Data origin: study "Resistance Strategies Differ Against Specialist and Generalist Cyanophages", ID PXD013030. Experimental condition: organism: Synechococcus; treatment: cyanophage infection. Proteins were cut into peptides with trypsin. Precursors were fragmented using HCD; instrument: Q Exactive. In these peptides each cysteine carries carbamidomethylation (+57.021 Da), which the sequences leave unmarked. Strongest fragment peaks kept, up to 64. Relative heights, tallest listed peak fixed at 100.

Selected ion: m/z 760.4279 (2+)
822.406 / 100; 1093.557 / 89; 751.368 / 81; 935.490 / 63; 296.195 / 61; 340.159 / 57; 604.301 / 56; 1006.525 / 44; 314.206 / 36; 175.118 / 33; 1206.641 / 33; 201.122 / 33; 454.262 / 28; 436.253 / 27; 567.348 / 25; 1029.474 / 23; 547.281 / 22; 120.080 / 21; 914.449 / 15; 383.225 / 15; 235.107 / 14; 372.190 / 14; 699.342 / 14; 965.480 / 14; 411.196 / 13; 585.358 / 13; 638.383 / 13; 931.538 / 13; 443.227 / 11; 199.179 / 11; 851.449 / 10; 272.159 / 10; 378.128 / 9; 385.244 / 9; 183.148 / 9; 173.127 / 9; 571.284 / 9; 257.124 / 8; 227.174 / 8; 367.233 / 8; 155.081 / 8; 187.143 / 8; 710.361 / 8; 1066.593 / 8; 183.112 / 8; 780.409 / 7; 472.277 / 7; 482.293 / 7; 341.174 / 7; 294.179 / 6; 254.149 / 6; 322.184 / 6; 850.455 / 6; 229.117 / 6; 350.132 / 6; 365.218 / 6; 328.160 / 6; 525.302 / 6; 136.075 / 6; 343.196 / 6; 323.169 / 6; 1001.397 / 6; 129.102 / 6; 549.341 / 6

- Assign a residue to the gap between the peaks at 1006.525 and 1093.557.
  The difference is 87.032, which corresponds to serine (S), residue mass 87.032.

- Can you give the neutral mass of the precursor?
  Take the m/z, subtract 1.00728, multiply what remains by 2, and you get 1518.841 Da.

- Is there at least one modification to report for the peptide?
  No reportable modification.

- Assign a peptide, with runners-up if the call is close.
  1. ISILSALAFGGTVDR (0.99)

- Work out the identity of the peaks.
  {"y1": 175.118, "y5": 547.281, "y6": 604.301, "y7": 751.368, "y8": 822.406, "y9": 935.490, "y10": 1006.525, "y11": 1093.557, "y12": 1206.641, "b2": 201.122, "b3": 314.206, "b6": 585.358, "y3-NH3": 372.190, "b2-H2O": 183.112, "b3-H2O": 296.195, "b6-H2O": 567.348, "a2": 173.127, "internal-IL-CO": 199.179, "internal-IL": 227.174, "internal-LSA-H2O": 254.149, "internal-LSA": 272.159, "internal-SALA": 343.196, "internal-ILSA": 385.244, "immonium F": 120.080}

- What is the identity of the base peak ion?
  m/z 822.406 represents y8, namely the last 8 residues (AFGGTVDR), charge 1+.

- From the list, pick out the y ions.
  y1, y5, y6, y7, y8, y9, y10, y11 and y12.

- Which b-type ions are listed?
  b2, b3 and b6.